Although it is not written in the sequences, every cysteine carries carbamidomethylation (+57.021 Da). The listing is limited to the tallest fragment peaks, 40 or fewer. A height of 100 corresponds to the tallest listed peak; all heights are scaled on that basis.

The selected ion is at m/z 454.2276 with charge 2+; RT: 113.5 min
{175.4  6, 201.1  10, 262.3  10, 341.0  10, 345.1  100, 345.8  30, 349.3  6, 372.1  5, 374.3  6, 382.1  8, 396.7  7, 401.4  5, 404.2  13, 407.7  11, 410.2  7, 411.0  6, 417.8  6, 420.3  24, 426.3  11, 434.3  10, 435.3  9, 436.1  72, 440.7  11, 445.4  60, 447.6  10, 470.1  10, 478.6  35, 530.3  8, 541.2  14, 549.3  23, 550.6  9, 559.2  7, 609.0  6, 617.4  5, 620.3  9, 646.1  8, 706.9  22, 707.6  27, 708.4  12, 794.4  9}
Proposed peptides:
- LSSAEASSR (confidence 0.99)
Modified residues: none
Calculated mass: 906.4407 Da
Mass error: -0.0 ppm
Explained intensity: 30%
Bonds covered: 7 of 8
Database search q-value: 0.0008
Neutral mass: 906.441 Da
Order not shown by the fragments: S8-R9
Fragment assignments:
- b2, 201.1
- y2, 262.3
- y3, 349.3
- y4, 420.3
- p-H2O(2+), 445.4
- b6-H2O, 541.2
- y5, 549.3
- b6, 559.2
- y6, 620.3
- y7, 707.6
- y8, 794.4

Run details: The specimen is from Trichonephila clavipes. Experimental condition: material: dragline silk. Enzyme: trypsin. MS/MS acquired on LTQ Orbitrap. Fragment tolerance: 0.5 m/z.